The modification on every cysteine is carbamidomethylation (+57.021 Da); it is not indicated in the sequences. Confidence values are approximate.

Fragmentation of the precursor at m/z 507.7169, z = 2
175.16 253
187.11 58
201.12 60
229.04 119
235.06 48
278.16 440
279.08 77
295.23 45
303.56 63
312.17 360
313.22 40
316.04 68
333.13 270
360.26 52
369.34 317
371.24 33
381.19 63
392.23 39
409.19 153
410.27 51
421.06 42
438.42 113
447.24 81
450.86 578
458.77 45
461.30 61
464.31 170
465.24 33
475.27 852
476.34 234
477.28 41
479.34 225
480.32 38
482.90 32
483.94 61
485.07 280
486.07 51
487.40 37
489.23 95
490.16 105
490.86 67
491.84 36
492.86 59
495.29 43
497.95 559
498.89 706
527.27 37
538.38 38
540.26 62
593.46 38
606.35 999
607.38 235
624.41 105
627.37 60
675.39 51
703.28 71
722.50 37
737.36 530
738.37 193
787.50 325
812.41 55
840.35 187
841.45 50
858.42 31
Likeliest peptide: GGYMMYHR
Match confidence: 0.99
Next best: none
PTMs: none
Chemical formula: C44H63N13O11S2
Error: -1.9 ppm
Bonds covered: 7 of 7
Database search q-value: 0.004
From protein: Uncharacterized protein (Tb03.26J7.200, Q580M9)
Observed mass: 1013.419 Da
Residues whose order the peaks leave open: none
Interpreted peaks:
175.16 253 y1
187.11 58 ?
201.12 60 ?
229.04 119 ?
235.06 48 ?
278.16 440 b3
279.08 77 ?
295.23 45 ?
303.56 63 ?
312.17 360 y2
313.22 40 ?
316.04 68 ?
333.13 270 ?
360.26 52 ?
369.34 317 y5++
371.24 33 ?
381.19 63 a4
392.23 39 ?
409.19 153 b4
410.27 51 b4 M+1
421.06 42 ?
438.42 113 ?
447.24 81 ?
450.86 578 y6++
458.77 45 ?
461.30 61 ?
464.31 170 ?
465.24 33 ?
475.27 852 y3
476.34 234 y3 M+1
477.28 41 ?
479.34 225 y7++
480.32 38 ?
482.90 32 ?
483.94 61 ?
485.07 280 ?
486.07 51 ?
487.40 37 ?
489.23 95 ?
490.16 105 ?
490.86 67 ?
491.84 36 ?
492.86 59 ?
495.29 43 ?
497.95 559 ?
498.89 706 precursor-H2O++
527.27 37 ?
538.38 38 ?
540.26 62 b5
593.46 38 ?
606.35 999 y4
607.38 235 y4 M+1
624.41 105 ?
627.37 60 ?
675.39 51 ?
703.28 71 b6
722.50 37 ?
737.36 530 y5
738.37 193 y5 M+1
787.50 325 ?
812.41 55 ?
840.35 187 b7
841.45 50 b7 M+1
858.42 31 ?

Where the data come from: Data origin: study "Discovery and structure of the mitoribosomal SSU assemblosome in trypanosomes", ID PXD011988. Sampled organism(s): Trypanosoma brucei brucei TREU927. Conditions of this sample: strain: TREU927; material: affinity-purified mitoribosomal small subunit assembly intermediate. The enzyme used for digestion was trypsin. The experiment used LTQ Orbitrap Elite as its mass spectrometer. Expect fragment mass errors of up to 0.5 m/z.